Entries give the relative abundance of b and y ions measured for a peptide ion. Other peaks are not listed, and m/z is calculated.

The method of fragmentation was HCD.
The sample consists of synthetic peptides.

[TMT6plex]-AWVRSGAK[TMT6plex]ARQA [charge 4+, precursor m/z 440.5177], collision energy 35
218.114	3	y2
301.207	21	b1
371.732	16	b4(2+)
401.758	5	y5(2+)
415.248	3	b5(2+)
424.928	4	y10(3+)
437.277	6	y6(2+)
438.940	39	b8(3+)
443.758	9	b6(2+)
445.252	4	y4
462.619	36	b9(3+)
465.788	23	y7(2+)
479.277	4	b7(2+)
486.955	11	y11(3+)
487.287	55	b2
509.304	100	y8(2+)
514.652	20	b10(3+)
586.355	12	b3
587.354	4	y9(2+)

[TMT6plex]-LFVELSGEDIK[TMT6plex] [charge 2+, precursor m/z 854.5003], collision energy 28
343.254	45	b1
376.276	35	y1
489.360	100	y2
490.323	32	b2
589.391	33	b3
604.387	16	y3
718.434	41	b4
733.429	4	y4
790.451	24	y5
831.518	38	b5
877.483	41	y6
918.550	19	b6
975.571	3	b7
990.567	27	y7
1104.614	6	b8
1119.609	26	y8
1218.678	19	y9
1219.641	61	b9
1332.725	12	b10
1365.746	29	y10

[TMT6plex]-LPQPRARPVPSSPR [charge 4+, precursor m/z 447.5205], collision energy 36
175.119	24	y1
272.148	18	y5(2+)
272.172	6	y2
343.254	90	b1
350.224	12	b7(3+)
359.204	9	y3
382.575	3	b8(3+)
407.239	4	y11(3+)
411.263	4	b5(2+)
415.598	6	b9(3+)
446.236	32	y4
476.959	10	b11(3+)
482.276	35	y13(3+)
483.778	11	y9(2+)
505.970	25	b12(3+)
524.833	5	b7(2+)
538.321	6	b13(3+)
543.289	100	y5
568.366	13	b3
610.355	4	y11(2+)
642.357	3	y6
722.910	10	y13(2+)
739.410	22	y7

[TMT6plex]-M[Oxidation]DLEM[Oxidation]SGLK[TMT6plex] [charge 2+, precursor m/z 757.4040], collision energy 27
376.276	100	y1
377.206	50	b1
489.360	15	y2
492.233	100	b2
546.381	36	y3
605.317	23	b3
633.413	31	y4
734.359	29	b4
780.449	25	y5
881.395	6	b5
909.491	13	y6
968.427	2	b6
1022.575	28	y7
1137.602	10	y8
1138.532	10	b8

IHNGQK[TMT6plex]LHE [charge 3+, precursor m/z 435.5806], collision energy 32
148.060	8	y1
251.150	65	b2
285.119	57	y2
365.193	6	b3
378.234	3	y4(2+)
442.264	3	y5(2+)
454.269	100	b6(2+)
470.774	28	y6(2+)
527.796	90	y7(2+)
550.273	1	b5
596.325	29	y8(2+)
755.461	4	y4
907.531	3	b6
940.541	3	y6
1054.584	3	y7

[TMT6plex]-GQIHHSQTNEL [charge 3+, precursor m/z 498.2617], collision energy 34
132.102	50	y1
333.200	8	b4(2+)
401.730	48	b5(2+)
415.250	22	b2
445.246	41	b6(2+)
509.275	62	b7(2+)
528.334	29	b3
559.799	31	b8(2+)
616.820	100	b9(2+)
665.393	73	b4
681.342	56	b10(2+)
802.452	12	b5
889.484	10	b6

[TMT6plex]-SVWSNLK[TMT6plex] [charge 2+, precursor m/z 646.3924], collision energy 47
317.202	100	b1
376.276	20	y1
416.271	38	b2
489.360	8	y2
602.350	11	b3
603.403	2	y3
689.382	7	b4
690.435	5	y4
803.425	3	b5

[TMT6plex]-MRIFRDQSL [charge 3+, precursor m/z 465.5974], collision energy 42
132.102	45	y1
219.134	20	y2
259.160	57	b2(2+)
315.702	9	b3(2+)
361.211	32	b1
389.236	23	b4(2+)
467.286	14	b5(2+)
517.791	5	y8(2+)
524.800	100	b6(2+)
588.829	5	b7(2+)
618.321	7	y5
632.345	5	b8(2+)
765.389	25	y6
777.464	9	b4
878.473	14	y7